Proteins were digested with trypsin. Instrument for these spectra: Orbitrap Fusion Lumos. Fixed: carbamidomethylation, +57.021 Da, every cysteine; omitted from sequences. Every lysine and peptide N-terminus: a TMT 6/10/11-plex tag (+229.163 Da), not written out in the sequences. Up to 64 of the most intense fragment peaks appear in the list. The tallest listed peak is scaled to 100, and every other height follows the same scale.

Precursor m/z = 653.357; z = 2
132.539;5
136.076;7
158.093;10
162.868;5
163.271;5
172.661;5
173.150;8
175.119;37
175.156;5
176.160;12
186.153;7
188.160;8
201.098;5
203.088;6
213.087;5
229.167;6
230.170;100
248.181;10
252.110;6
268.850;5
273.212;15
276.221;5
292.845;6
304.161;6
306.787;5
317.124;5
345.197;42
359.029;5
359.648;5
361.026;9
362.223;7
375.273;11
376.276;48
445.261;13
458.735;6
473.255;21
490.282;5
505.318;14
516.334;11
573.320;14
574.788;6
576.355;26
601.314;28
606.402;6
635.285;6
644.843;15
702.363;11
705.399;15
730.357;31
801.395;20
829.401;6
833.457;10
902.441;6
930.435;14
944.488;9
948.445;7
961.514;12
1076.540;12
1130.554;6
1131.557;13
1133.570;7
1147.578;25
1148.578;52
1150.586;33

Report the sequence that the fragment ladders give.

With a charge of 2+, the precursor at m/z 653.357 amounts to 1304.699 Da as a neutral molecule.

y ions, from the C-terminus, starting at water plus a proton (19.018):
y1 376.276: +357.258 = K(+229.16)
y2 505.318: +129.042 = E
y3 576.355: +71.037 = A
y4 705.399: +129.044 = E
y5 833.457: +128.058 = Q
y6 961.514: +128.057 = Q
Last y ion to MH+: 344.19 = D with the terminal +229.16

In the b series, reading runs from the N-terminus and begins at a proton (1.007):
b1 345.197: +344.190 = D with the terminal +229.16
b2 473.255: +128.058 = Q
b3 601.314: +128.059 = Q
b4 730.357: +129.043 = E
b5 801.395: +71.038 = A
b6 930.435: +129.040 = E
Spacing between the final b ion and MH+ minus water: 357.26 = K(+229.16)

The matching sequence is DQQEAEK, which has a calculated mass of 1304.698 Da.

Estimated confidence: 99%
Matched peaks:
y1 376.276
y2 505.318
y3 576.355
y4 705.399
y5 833.457
y6 961.514
b1 345.197
b2 473.255
b3 601.314
b4 730.357
b5 801.395
b6 930.435
y6-NH3 944.488
a2 445.261
a3 573.320
a4 702.363
a6 902.441
precursor-NH3^2 644.843
tag ion 230.170